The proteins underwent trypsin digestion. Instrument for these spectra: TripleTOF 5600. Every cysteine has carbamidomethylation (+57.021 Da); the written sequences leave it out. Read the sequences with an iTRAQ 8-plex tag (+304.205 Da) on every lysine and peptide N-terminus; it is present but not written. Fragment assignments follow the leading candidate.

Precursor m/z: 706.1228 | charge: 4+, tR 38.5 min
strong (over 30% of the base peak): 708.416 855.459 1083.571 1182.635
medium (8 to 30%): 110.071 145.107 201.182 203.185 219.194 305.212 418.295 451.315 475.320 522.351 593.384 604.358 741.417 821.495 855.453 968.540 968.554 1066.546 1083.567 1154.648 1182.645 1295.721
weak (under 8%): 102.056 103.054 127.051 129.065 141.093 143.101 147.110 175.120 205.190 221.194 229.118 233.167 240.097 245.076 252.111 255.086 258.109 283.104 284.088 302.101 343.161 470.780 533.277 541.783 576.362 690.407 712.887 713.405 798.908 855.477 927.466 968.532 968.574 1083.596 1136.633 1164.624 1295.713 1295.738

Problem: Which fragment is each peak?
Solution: immonium H = 110.071; internal-ID = 229.118; internal-EQ-H2O = 240.097; internal-EQ = 258.109; intact tag = 305.212; internal-NID = 343.161; b1 = 418.295; y1 = 451.315; b2 = 475.320; b7-H2O^2+ = 533.277; a3 = 576.362; b3 = 604.358; b10^2+ = 712.887; b4 = 741.417; b5 = 855.459; y14^2+ = 927.466; b6 = 968.540; b7-NH3 = 1066.546; b7 = 1083.571; y7-H2O = 1136.633; y7 = 1154.648; b8-H2O = 1164.624; b8 = 1182.645; b9 = 1295.721

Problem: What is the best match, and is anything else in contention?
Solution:
  LGEHNIDVLEGGEQFIDAEK	98%

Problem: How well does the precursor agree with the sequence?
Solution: We calculate m/z 706.1262, so the error is -4.8 ppm.

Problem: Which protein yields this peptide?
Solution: RIKEN cDNA 1810009J06 gene (1810009J06Rik, Q9CPN7), residues 74 to 93 (shared; other genes: 2).

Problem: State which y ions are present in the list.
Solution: y1, y7 and y14.

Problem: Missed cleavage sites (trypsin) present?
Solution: Missed cleavages: none.